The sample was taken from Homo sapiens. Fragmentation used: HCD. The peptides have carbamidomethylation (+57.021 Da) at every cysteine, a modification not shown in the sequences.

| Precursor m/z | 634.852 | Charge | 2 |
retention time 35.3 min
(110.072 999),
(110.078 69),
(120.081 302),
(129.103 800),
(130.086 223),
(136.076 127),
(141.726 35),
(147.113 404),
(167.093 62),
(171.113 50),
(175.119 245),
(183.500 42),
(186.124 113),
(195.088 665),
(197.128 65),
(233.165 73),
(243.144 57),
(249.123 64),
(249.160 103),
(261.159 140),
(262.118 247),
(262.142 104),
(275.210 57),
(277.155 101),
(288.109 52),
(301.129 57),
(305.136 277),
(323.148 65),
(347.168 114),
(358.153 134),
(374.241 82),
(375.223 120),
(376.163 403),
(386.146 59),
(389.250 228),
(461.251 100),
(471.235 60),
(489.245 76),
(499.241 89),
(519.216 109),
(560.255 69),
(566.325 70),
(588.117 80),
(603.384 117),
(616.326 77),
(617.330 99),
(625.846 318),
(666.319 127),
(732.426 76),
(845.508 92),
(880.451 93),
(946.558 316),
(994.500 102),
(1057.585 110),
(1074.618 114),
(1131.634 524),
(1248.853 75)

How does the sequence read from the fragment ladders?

Precursor neutral mass is 1267.689 Da (m/z 634.852, charge state 2+).

Starting from water plus a proton (19.018), the y series reads from the C-terminus:
y1 147.113: +128.095 = K
y2 275.210: +128.097 = K
y 389.250: +114.040 = a mass that would fit N, or G + G
y 603.384: +214.134 = a mass that would fit L/I + T
y 732.426: +129.042 = E
y 845.508: +113.082 = L/I
y 946.558: +101.050 = T
y 1074.618: +128.060 = Q
y 1131.634: +57.016 = G
How far from the last y ion to MH+? 137.06 = H

Take a proton (1.007) as the start and read the b series from the N-terminus:
b2 195.088: +194.081 = a mass that would fit G + H
b3 323.148: +128.060 = Q
b 666.319: +343.171 = a gap (residues unknown)
b 880.451: +214.132 = a mass that would fit L/I + T
b 994.500: +114.049 = a mass that would fit N, or G + G
What is left from the last b ion to MH+ less water: 256.19 = a mass that would fit K + K

These singly charged ions give only part of the sequence: HGQTLE{214.132}{114.049}KK. Leu and Ile weigh the same, so both are written L.

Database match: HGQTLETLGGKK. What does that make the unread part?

The gap of 214.132 is TL, calculated 214.132.
The gap of 114.049 is GG, calculated 114.043.
The peptide's calculated mass is 1267.688 Da.

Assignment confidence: 0.99
Interpreted peaks: imm H at 110.072, y1-H2O at 129.103, y1-NH3 at 130.086, y1 at 147.113, a2 at 167.093, LG internal at 171.113, GK internal at 186.124, b2 at 195.088, GGK internal at 243.144, y2 at 275.210, b3-H2O at 305.136, b3 at 323.148, y4 at 389.250, b10-NH3++ at 489.245, y11++ at 566.325, y6 at 603.384, parent-H2O++ at 625.846, b6 at 666.319, y7 at 732.426, y8 at 845.508, b8 at 880.451, y9 at 946.558, b10 at 994.500, y10-NH3 at 1057.585, y10 at 1074.618, y11 at 1131.634